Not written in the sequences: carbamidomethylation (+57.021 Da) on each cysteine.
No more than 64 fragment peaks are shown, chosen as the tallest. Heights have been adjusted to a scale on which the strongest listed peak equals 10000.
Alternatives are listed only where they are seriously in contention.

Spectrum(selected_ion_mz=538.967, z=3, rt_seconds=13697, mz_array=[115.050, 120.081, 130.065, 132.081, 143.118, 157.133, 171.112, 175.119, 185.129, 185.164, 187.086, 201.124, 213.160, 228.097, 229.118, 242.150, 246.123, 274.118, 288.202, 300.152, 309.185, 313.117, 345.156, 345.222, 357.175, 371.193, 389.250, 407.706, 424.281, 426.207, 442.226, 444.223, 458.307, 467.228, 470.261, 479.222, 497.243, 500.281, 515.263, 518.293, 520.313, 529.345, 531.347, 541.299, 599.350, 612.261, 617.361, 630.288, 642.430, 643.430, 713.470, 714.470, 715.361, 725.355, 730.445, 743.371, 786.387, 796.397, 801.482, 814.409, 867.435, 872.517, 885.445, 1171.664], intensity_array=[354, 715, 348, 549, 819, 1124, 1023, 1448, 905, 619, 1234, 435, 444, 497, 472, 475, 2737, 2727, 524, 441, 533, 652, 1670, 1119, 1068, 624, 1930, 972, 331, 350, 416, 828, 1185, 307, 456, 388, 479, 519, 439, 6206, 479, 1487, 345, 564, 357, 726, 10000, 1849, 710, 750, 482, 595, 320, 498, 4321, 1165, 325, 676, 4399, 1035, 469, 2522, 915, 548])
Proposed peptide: SWAVADIAAIVETLR
Confidence: 0.99
Could also be: none found
Elemental formula: C73H119N19O22
Calculated mass: 1613.8777 Da
Explained intensity: 76%
Backbone bonds with an ion: 13 of 14
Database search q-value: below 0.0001
Matched peaks: {"175.119": "y1", "288.202": "y2", "389.250": "y3", "518.293": "y4", "617.361": "y5", "309.185": "y5^2", "730.445": "y6", "801.482": "y7", "872.517": "y8", "1171.664": "y11", "274.118": "b2", "345.156": "b3", "444.223": "b4", "515.263": "b5", "630.288": "b6", "743.371": "b7", "814.409": "b8", "885.445": "b9", "500.281": "y4-18", "599.350": "y5-18", "725.355": "b7-18", "796.397": "b8-18", "867.435": "b9-18", "246.123": "a2", "143.118": "AV-28 internal", "157.133": "IA-28 internal", "171.112": "AV internal", "185.129": "IA internal", "185.164": "IV-28 internal", "201.124": "DI-28 internal", "213.160": "IV internal", "229.118": "DI internal", "300.152": "ADI internal", "357.175": "AVAD internal", "371.193": "ADIA internal"}
Probably co-isolated: IQTLLEEAALALGLR (3+), giving b2 242.150, y3 345.222, y4 458.307, y5 529.345, y6 642.430, y7 713.470

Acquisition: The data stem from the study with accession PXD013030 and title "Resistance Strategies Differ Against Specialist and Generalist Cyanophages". The sample: organism: Synechococcus; treatment: uninfected. Protease for the digest: trypsin. Mass spectrometer: Q Exactive. Fragmentation method: HCD.